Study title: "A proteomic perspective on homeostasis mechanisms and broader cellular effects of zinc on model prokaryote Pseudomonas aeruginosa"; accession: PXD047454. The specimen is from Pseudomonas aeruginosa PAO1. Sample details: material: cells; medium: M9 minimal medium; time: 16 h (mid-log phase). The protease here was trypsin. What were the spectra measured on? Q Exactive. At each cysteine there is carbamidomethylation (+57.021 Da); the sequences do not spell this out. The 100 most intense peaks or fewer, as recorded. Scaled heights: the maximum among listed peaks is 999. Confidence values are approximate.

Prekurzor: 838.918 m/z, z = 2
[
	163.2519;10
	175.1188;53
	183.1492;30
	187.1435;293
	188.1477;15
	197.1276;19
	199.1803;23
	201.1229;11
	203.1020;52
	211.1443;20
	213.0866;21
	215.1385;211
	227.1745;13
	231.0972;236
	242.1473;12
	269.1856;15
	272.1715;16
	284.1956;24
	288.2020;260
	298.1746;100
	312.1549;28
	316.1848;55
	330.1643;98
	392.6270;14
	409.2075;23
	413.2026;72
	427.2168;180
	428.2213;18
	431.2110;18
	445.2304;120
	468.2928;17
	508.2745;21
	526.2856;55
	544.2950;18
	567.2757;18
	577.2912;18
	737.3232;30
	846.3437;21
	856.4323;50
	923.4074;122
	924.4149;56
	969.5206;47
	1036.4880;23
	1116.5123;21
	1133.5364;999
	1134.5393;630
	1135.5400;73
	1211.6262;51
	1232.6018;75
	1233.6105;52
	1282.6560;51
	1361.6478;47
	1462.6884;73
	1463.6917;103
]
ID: TITEVPIWCSSDLR - almost certain, 99%
Modified residues: only the fixed ones
Chemical formula: C73H117N19O24S
Share of listed intensity explained: 89%
Bonds covered: 10 of 13
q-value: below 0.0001
Taxon: Pseudomonas aeruginosa
Neutral mass: 1675.821 Da
Annotated peaks: 175.1188 [y1], 183.1492 [int. PI-CO], 187.1435 [a2], 188.1477 [a2 isotope], 197.1276 [b2-H2O], 203.1020 [int. TE-CO], 211.1443 [int. PI], 213.0866 [int. TE-H2O], 215.1385 [b2], 231.0972 [int. TE], 288.2020 [y2], 298.1746 [b3-H2O], 312.1549 [int. TEV-H2O], 316.1848 [b3], 330.1643 [int. TEV], 427.2168 [b4-H2O], 428.2213 [b4-H2O isotope], 445.2304 [b4], 526.2856 [b5-H2O], 544.2950 [b5], 567.2757 [y9++], 577.2912 [y5], 737.3232 [y6], 923.4074 [y7], 924.4149 [y7 isotope], 1036.4880 [y8], 1116.5123 [y9-NH3], 1133.5364 [y9], 1134.5393 [y9 isotope], 1135.5400 [y9 2nd isotope], 1232.6018 [y10], 1233.6105 [y10 isotope], 1361.6478 [y11], 1462.6884 [y12], 1463.6917 [y12 isotope]